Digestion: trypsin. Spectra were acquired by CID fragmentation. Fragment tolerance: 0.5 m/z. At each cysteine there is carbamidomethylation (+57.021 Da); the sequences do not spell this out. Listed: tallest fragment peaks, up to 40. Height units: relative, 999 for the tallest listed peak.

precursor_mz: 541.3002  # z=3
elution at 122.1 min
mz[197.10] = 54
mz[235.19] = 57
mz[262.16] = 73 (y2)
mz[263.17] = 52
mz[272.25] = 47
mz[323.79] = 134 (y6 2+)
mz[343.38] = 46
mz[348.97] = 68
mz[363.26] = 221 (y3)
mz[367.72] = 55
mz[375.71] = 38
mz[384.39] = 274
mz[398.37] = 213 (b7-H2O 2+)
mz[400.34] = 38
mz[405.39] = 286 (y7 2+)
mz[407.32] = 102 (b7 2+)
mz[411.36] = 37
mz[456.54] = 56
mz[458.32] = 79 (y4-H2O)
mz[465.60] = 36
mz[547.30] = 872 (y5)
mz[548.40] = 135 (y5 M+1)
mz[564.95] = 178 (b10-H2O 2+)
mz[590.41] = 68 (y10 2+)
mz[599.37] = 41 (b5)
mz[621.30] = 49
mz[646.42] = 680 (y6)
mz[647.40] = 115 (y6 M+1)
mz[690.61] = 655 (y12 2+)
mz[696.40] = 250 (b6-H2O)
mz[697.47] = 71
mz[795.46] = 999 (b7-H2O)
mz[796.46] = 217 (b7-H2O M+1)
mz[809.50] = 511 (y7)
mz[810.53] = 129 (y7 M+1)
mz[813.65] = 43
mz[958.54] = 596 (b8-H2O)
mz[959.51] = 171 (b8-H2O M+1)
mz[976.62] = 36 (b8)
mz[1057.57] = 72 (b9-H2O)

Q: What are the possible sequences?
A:
  EISLRDVYVAITDK | 99%

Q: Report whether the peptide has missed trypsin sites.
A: Yes; the enzyme missed 1, after R5.

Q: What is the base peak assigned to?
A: m/z 795.46: b7-H2O, the first 7 residues (EISLRDV), charge 1+ after loss of water.